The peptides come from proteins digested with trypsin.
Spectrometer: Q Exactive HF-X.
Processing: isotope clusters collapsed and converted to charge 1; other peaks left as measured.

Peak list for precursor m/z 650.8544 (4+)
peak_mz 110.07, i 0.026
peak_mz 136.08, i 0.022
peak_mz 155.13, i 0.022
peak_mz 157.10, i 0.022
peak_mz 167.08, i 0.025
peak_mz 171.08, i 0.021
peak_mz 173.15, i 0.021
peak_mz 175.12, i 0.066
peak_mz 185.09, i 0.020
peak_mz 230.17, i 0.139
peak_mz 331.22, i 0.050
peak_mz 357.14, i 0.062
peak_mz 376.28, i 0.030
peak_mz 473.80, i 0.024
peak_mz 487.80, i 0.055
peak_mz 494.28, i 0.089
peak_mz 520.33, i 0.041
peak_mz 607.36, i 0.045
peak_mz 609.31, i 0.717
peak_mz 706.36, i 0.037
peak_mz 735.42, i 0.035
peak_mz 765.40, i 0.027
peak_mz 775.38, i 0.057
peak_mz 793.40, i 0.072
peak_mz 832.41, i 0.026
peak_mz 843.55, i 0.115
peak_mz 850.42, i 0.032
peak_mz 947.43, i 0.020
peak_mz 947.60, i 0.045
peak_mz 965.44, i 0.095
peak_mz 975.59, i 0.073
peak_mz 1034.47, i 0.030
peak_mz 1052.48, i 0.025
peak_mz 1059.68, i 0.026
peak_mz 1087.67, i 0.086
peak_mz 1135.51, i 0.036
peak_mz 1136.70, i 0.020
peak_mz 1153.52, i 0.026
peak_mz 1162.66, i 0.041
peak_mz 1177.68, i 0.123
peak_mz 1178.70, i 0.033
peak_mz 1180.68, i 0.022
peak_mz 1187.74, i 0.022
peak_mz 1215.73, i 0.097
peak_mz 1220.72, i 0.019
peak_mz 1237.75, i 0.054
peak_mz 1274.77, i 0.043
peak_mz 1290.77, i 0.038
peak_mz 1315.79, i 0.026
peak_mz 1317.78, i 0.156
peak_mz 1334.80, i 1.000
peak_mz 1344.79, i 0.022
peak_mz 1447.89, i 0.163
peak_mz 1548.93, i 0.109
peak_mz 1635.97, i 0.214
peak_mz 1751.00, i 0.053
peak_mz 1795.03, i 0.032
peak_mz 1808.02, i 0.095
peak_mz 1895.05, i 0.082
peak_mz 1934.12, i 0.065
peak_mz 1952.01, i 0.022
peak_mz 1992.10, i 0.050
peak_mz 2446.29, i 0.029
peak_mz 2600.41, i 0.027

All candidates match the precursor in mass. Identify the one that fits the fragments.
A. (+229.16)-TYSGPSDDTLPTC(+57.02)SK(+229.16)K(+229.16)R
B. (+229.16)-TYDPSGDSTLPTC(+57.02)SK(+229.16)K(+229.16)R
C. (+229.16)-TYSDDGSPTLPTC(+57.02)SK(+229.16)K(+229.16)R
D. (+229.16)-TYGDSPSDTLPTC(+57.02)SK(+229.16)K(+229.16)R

B, which is (+229.16)-TYDPSGDSTLPTC(+57.02)SK(+229.16)K(+229.16)R.

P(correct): 99%
Labelled peaks: 175.12: y1, 1136.70: y5, 1237.75: y6, 1334.80: y7, 1447.89: y8, 1548.93: y9, 1635.97: y10, 1751.00: y11, 1808.02: y12, 1895.05: y13, 1992.10: y14, 331.22: b1, 494.28: b2, 609.31: b3, 706.36: b4, 793.40: b5, 850.42: b6, 965.44: b7, 1052.48: b8, 1153.52: b9, 1220.72: y6-NH3, 1317.78: y7-NH3, 775.38: b5-H2O, 832.41: b6-H2O, 947.43: b7-H2O, 1034.47: b8-H2O, 1135.51: b9-H2O, 765.40: a5, 2600.41: precursor, 157.10: internal-PS-CO, 167.08: internal-PS-H2O, 185.09: internal-PS, 357.14: internal-DPSG, 136.08: immonium Y, 230.17: cleaved tag